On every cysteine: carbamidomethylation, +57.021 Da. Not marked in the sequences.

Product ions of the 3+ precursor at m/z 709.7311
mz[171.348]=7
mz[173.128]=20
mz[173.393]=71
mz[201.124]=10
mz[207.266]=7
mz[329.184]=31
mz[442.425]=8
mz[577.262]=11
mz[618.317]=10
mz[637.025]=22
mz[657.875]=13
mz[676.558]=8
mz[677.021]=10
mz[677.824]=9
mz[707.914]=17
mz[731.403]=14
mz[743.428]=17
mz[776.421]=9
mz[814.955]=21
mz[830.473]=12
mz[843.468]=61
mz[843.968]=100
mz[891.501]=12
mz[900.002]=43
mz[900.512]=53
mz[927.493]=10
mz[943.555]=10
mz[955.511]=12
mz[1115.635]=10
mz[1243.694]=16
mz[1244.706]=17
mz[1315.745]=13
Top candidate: SLQIGGSAVAGATAIVLDEARK
Match probability: 99%
PTMs: none; Calculated mass: 2126.1695 Da; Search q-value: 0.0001; Taxon: Ferrimicrobium acidiphilum; Neutral mass: 2126.171 Da
Peak assignments: 173.128 a2; 201.124 b2; 329.184 b3; 618.317 y5; 657.875 y13++; 731.403 y6; 814.955 y17++; 830.473 y7; 843.468 y18++; 843.968 y18++ isotope; 891.501 y19-NH3++; 900.002 y19++; 900.512 y19++ isotope; 943.555 y8; 955.511 y20-NH3++; 1115.635 y10; 1243.694 y12; 1244.706 y12 isotope

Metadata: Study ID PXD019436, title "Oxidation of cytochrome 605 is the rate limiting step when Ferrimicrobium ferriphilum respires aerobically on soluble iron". In terms of species, the sample is from Ferrimicrobium acidiphilum DSM 19497. Conditions of this sample: run type: fraction series; strain: DSM 19497; material: cells; fraction: basic reverse phase fraction 04. The proteins had been digested by trypsin. Spectra were acquired by HCD fragmentation; the instrument was Orbitrap Fusion.